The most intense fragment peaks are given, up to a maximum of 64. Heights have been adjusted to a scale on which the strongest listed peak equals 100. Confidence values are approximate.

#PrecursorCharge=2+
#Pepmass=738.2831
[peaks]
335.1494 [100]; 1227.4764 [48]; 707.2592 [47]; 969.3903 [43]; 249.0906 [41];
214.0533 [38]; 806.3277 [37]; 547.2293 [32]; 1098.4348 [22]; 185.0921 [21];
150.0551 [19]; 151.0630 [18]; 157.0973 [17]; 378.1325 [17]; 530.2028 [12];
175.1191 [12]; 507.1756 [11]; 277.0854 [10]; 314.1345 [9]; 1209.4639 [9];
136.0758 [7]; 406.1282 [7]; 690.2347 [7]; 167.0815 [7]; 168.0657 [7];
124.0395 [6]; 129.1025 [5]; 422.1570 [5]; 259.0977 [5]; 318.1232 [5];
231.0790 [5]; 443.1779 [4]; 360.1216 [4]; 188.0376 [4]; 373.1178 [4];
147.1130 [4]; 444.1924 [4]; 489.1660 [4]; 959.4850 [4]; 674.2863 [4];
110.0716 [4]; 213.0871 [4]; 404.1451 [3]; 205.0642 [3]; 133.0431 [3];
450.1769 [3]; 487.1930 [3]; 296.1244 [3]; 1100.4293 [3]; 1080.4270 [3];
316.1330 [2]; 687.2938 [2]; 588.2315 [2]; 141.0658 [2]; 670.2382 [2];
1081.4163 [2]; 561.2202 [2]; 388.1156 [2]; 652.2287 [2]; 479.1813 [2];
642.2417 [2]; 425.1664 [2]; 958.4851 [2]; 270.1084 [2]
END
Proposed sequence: TM(+15.99)EEYVC(+57.02)PDC(+57.02)R, 0.99
Mods: oxidation on M2, carbamidomethylation on C7 and carbamidomethylation on C10
Precursor mass error: -0.7 ppm
Explained intensity: 76%
Bonds covered: 9 of 10
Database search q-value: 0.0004
Assignments:
- immonium C(cam), 133.0431
- immonium Y, 136.0758
- y1, 175.1191
- b2-CH4SO, 185.0921
- internal-PD, 213.0871
- b2-H2O, 231.0790
- b2, 249.0906
- internal-M(+15.99)E, 277.0854
- b3-CH4SO, 314.1345
- y2-NH3, 318.1232
- y2, 335.1494
- b3-H2O, 360.1216
- internal-C(+57.02)PD, 373.1178
- b3, 378.1325
- internal-M(+15.99)EE-H2O, 388.1156
- internal-EEY-H2O, 404.1451
- internal-M(+15.99)EE, 406.1282
- internal-EEY, 422.1570
- b4-CH4SO, 443.1779
- y3, 450.1769
- a4, 479.1813
- b4-H2O, 489.1660
- b4, 507.1756
- y4-NH3, 530.2028
- y4, 547.2293
- a5, 642.2417
- b5-H2O, 652.2287
- b5, 670.2382
- y5-NH3, 690.2347
- y5, 707.2592
- y6, 806.3277
- y7, 969.3903
- y8-H2O, 1080.4270
- y8-NH3, 1081.4163
- y8, 1098.4348
- y9-H2O, 1209.4639
- y9, 1227.4764

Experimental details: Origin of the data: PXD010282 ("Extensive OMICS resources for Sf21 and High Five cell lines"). Organisms in this study: Spodoptera frugiperda and Trichoplusia ni. The sample: strain: Sf21; material: cells; extract: tryptic peptides, high pH reversed-phase prefractionated; method: MaxQuant Andromeda peak list, HCD FTMS. enzyme=trypsin. The software merged each recognised isotope cluster into one peak at charge 1.